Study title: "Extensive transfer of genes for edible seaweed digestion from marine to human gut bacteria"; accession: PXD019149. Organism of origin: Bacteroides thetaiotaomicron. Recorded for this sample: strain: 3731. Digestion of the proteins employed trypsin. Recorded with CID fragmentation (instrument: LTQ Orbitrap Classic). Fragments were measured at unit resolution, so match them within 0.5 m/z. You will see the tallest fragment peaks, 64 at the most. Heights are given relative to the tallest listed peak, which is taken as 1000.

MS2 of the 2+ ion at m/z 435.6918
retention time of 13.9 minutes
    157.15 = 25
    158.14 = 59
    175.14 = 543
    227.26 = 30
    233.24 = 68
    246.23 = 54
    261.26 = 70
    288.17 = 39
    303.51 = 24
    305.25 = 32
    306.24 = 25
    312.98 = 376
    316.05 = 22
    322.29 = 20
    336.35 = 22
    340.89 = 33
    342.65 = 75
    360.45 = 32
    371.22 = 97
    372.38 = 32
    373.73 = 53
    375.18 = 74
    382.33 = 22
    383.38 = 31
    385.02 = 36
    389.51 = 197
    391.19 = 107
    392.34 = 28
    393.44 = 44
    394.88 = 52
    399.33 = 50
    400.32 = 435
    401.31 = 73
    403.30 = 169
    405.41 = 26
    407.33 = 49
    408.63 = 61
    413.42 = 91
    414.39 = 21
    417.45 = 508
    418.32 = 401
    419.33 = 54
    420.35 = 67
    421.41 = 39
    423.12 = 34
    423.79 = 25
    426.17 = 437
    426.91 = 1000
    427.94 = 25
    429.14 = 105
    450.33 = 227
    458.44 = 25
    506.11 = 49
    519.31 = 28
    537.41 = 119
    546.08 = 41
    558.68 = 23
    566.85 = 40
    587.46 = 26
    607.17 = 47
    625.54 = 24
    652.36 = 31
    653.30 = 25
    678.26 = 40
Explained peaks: 175.14: y1+ | 246.23: y2+ | 450.33: y4+ | 537.41: y5+ | 371.22: y7++ | 519.31: y5-H2O+ | 403.30: b4-H2O+ | 678.26: b7-H2O+ | 426.91: parent-H2O++
Match: EGFSGM(ox)AR (firm)
Precursor mass error: -1.3 ppm; Backbone bonds with an ion: 5 of 7; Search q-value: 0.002; Measured neutral mass: 869.369 Da; Residues the ladder does not order: G2-F3, G5-M6